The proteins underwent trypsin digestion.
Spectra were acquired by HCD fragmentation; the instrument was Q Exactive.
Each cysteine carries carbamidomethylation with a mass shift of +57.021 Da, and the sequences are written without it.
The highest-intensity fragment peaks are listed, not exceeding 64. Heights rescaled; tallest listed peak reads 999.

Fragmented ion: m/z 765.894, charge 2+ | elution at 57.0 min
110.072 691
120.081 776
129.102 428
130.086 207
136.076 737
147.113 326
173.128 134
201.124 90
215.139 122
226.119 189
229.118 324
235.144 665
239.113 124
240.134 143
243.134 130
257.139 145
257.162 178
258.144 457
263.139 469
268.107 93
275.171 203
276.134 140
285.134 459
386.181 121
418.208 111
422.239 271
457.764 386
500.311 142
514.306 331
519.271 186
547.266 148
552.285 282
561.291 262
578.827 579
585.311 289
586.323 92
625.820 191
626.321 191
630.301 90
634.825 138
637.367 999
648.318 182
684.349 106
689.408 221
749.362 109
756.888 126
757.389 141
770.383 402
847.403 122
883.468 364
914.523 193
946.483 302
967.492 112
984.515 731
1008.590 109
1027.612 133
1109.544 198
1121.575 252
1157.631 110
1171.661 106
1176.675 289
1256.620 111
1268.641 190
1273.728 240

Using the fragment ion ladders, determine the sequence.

The neutral mass calculated from the precursor m/z 765.894 and charge 2+ is 1529.773 Da.

y ions read from the C-terminal end; the starting point is water plus a proton (19.018):
y1 147.113: +128.095 = K
y2 275.171: +128.058 = Q
y3 422.239: +147.068 = F
y 770.383: +348.144 = unidentified residues
y 883.468: +113.085 = L/I
y 984.515: +101.047 = T
y 1121.575: +137.060 = H
y 1268.641: +147.066 = F
Intact peptide (MH+) less the final y ion: 262.14 = possibly V + Y (order not shown)

b ions: N-terminus first, starting mass one proton (1.007):
b2 263.139: +262.132 = possibly V + Y (order not shown)
b4 547.266: +284.127 = possibly F + H (order not shown)
b5 648.318: +101.052 = T
b 946.483: +298.165 = unidentified residues
b 1109.544: +163.061 = Y
b 1256.620: +147.076 = F
From the last b ion to the whole peptide (MH+ - H2O): 256.15 = possibly K + Q (order not shown)

b 946.483 plus y 770.383 differs from the neutral mass plus two protons by 185.08 = possibly A + N, or G + Q (order not shown)

Result: <gap 262.132>FHTL<gap 185.08>YFQK, incomplete where a mass is shown. Mass does not tell L from I, so L stands for either.

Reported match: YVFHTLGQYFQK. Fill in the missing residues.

262.132 = YV (calculated 262.132)
185.08 = GQ (calculated 185.080)
Peptide mass: 1529.767 Da (calculated).

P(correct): 99%
Peak assignments:
- imm. H, 110.072
- imm. F, 120.081
- y1-H2O, 129.102
- y1-NH3, 130.086
- imm. Y, 136.076
- y1, 147.113
- TL internal, 215.139
- a2, 235.144
- HT internal, 239.113
- FH-CO internal, 257.139
- y2-H2O, 257.162
- y2-NH3, 258.144
- b2, 263.139
- y2, 275.171
- FQ internal, 276.134
- FH internal, 285.134
- FHT internal, 386.181
- y3, 422.239
- a4, 519.271
- b4, 547.266
- y9-H2O 2+, 552.285
- y9 2+, 561.291
- y10-H2O 2+, 625.820
- y10-H2O 2+ iso1, 626.321
- b5-H2O, 630.301
- y10 2+, 634.825
- b5, 648.318
- parent-H2O 2+, 756.888
- parent-H2O 2+ iso1, 757.389
- y6, 770.383
- y7, 883.468
- b8, 946.483
- y8-NH3, 967.492
- y8, 984.515
- b9, 1109.544
- y9, 1121.575
- b10, 1256.620
- y10, 1268.641